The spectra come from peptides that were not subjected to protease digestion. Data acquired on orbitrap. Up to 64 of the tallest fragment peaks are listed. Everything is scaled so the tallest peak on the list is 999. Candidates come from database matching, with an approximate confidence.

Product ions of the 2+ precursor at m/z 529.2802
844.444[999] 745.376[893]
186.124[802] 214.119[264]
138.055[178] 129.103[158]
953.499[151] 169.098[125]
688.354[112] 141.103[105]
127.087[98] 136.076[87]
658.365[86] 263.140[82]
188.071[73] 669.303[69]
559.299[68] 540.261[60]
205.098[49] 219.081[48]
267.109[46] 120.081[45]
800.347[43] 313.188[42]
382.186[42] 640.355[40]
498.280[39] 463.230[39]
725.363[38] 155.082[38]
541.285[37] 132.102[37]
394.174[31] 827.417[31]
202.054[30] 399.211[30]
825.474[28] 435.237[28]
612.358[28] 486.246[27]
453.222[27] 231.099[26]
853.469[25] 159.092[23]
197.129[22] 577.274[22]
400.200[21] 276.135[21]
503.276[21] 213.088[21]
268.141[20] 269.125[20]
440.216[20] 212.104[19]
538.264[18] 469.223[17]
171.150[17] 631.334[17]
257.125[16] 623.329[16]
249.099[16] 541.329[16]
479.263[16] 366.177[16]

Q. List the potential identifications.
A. NVVGGQRAAW 99%

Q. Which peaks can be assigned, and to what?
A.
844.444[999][y8+] 745.376[893][y7+]
186.124[802][a2+] 214.119[264][b2+]
138.055[178][unknown] 129.103[158][unknown]
953.499[151][unknown] 169.098[125][unknown]
688.354[112][y6+] 141.103[105][unknown]
127.087[98][unknown] 136.076[87][unknown]
658.365[86][unknown] 263.140[82][unknown]
188.071[73][unknown] 669.303[69][unknown]
559.299[68][unknown] 540.261[60][unknown]
205.098[49][y1+] 219.081[48][unknown]
267.109[46][unknown] 120.081[45][unknown]
800.347[43][unknown] 313.188[42][b3+]
382.186[42][unknown] 640.355[40][unknown]
498.280[39][unknown] 463.230[39][unknown]
725.363[38][unknown] 155.082[38][unknown]
541.285[37][unknown] 132.102[37][unknown]
394.174[31][unknown] 827.417[31][y8-NH3+]
202.054[30][unknown] 399.211[30][int. GGQR]
825.474[28][a9+] 435.237[28][unknown]
612.358[28][unknown] 486.246[27][y4-NH3+]
453.222[27][unknown] 231.099[26][unknown]
853.469[25][b9+] 159.092[23][imm. W]
197.129[22][unknown] 577.274[22][unknown]
400.200[21][unknown] 276.135[21][y2+]
503.276[21][y4+] 213.088[21][unknown]
268.141[20][unknown] 269.125[20][unknown]
440.216[20][unknown] 212.104[19][unknown]
538.264[18][b6-NH3+] 469.223[17][unknown]
171.150[17][unknown] 631.334[17][y5+]
257.125[16][unknown] 623.329[16][unknown]
249.099[16][unknown] 541.329[16][unknown]
479.263[16][unknown] 366.177[16][unknown]

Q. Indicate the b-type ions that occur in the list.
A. b2, b3 and b9.

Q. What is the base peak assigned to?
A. Ion: y8+. m/z: 844.444. Corresponds to the last 8 residues (VGGQRAAW), charge 1+.

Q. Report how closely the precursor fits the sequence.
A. From the calculated m/z, 529.2805, an error of -0.6 ppm follows.

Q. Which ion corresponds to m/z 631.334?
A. Ion y5+ is the peak at m/z 631.334: the last 5 residues (QRAAW), charge 1+.